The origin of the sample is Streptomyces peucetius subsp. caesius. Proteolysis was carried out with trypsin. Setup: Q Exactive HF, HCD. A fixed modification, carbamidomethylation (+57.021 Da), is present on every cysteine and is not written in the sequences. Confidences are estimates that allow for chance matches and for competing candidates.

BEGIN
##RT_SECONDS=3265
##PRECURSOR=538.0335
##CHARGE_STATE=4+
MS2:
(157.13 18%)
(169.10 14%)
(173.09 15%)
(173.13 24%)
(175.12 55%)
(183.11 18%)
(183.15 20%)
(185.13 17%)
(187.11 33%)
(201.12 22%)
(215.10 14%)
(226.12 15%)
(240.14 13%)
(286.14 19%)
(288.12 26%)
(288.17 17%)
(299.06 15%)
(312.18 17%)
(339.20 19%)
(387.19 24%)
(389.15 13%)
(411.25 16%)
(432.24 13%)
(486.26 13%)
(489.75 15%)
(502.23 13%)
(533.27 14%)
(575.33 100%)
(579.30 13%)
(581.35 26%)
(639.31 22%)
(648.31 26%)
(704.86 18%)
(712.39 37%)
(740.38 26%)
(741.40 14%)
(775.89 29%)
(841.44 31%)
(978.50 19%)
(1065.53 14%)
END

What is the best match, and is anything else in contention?
VTADVLAALETSHEMGLVHR
Conf.: 99%

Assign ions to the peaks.
* 175.12 = y1
* 312.18 = y2
* 411.25 = y3
* 581.35 = y5
* 712.39 = y6
* 841.44 = y7
* 978.50 = y8
* 489.75 = y8++
* 1065.53 = y9
* 533.27 = y9++
* 648.31 = y11++
* 704.86 = y12++
* 740.38 = y13++
* 775.89 = y14++
* 201.12 = b2
* 387.19 = b4
* 486.26 = b5
* 639.31 = y11-H2O++
* 183.11 = b2-H2O
* 173.13 = a2
* 157.13 = LA-CO internal
* 173.09 = TA internal
* 185.13 = LA internal
* 187.11 = DV-CO internal
* 215.10 = DV internal
* 286.14 = ADV internal
* 288.12 = TAD internal